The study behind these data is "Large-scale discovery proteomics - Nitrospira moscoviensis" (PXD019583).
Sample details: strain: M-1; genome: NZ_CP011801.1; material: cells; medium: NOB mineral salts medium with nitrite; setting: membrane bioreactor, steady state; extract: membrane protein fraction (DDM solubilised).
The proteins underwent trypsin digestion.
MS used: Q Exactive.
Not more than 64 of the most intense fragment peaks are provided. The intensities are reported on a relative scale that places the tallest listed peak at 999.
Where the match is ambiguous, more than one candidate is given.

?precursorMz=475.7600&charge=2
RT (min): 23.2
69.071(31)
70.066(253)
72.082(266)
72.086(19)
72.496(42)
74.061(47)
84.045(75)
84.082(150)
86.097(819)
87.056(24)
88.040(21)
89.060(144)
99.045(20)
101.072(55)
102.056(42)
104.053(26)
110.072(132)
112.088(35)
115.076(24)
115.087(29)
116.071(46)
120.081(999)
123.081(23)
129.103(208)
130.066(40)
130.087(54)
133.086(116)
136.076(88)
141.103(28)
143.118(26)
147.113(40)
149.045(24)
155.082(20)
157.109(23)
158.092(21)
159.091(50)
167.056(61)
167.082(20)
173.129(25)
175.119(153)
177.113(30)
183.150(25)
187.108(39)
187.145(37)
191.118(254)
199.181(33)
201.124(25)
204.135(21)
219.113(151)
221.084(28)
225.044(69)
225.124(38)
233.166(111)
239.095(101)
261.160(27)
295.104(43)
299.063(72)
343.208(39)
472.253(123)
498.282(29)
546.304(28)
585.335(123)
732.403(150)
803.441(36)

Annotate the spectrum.
  116.071 y1 +P
  187.108 y2 +A
  343.208 y3 +R
  472.253 y4 +E
  585.335 y5 +I
  732.403 y6 +F
  803.441 y7 +A
  219.113 b2 +FA
  191.118 a2
  233.166 FI-CO internal
  261.160 FI internal
  546.304 FIER internal
  70.066 imm. P
  84.045 imm. E-H2O
  86.097 imm. L/I
  102.056 imm. E
  112.088 imm. R-NH3
  120.081 imm. F

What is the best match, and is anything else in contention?
FAFIERAP [99%]